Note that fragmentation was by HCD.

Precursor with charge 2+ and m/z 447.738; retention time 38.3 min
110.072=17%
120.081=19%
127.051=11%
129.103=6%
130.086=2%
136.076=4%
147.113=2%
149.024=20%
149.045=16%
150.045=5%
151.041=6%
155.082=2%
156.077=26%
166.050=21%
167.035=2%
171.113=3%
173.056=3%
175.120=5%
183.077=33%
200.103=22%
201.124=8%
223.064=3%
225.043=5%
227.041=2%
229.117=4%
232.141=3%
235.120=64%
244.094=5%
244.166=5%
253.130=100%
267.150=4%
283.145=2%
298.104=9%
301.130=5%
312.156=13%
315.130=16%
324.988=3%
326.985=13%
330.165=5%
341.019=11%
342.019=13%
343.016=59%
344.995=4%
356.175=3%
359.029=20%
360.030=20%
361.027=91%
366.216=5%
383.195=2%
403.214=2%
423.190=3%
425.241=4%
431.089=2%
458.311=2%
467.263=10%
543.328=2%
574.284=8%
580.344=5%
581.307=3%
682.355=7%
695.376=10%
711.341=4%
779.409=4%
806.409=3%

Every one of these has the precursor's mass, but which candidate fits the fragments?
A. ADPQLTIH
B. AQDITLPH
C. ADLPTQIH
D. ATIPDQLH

B = AQDITLPH. Matches among the b and y ions: 1 for A, 8 for B, 1 for C and 1 for D.

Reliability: very strong, 99%
Fragment matches:
  156.077 y1+ +H
  253.130 y2+ +P
  366.216 y3+ +L
  467.263 y4+ +T
  580.344 y5+ +I
  695.376 y6+ +D
  200.103 b2+ +AQ
  315.130 b3+ +D
  235.120 y2-H2O+
  806.409 y7-NH3+
  403.214 y7-H2O++
  183.077 b2-NH3+
  298.104 b3-NH3+
  312.156 DIT-H2O internal
  330.165 DIT internal
  110.072 imm. H